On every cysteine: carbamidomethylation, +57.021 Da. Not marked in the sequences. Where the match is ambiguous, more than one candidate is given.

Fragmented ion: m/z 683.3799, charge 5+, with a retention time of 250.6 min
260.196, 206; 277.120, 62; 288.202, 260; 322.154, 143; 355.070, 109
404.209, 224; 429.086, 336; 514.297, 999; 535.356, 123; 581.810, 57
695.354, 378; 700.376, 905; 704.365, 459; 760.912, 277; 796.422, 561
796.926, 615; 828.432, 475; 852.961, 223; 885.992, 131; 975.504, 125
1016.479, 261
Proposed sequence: RGDLDHILIETSGLALPKPLVQAFQWPEIR
Conf.: high
Modifications: none; Molecular formula: C157H250N42O43; Calculated monoisotopic mass: 3411.8667 Da; Error: -1.0 ppm; Intensity explained: 82%; Cleavages seen: 11 of 29; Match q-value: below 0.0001; Protein's organism: Pseudomonas putida; Order taken from the database: R1-I7, L8-E10, T11-G13, P17-A23, P27-E28, I29-R30
Interpreted peaks:
* 288.202 = y2
* 404.209 = b7++
* 514.297 = y4
* 535.356 = internal-PKPLV
* 581.810 = b10++
* 695.354 = b13-H2O++
* 700.376 = y5
* 704.365 = b13++
* 760.912 = b14++
* 796.422 = b15++
* 796.926 = b15++ M+1
* 828.432 = y6
* 852.961 = b16++
* 975.504 = y7

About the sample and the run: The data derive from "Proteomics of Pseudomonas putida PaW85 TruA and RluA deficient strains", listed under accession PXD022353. Taxon: Pseudomonas putida KT2440. The sample: strain: PaW85 (KT2440 isogenic); material: whole cells; genotype: rluA deletion; medium: M9 glucose + casamino acids; time: mid-log phase. The proteins were cleaved with trypsin. Source instrument: LTQ Orbitrap XL.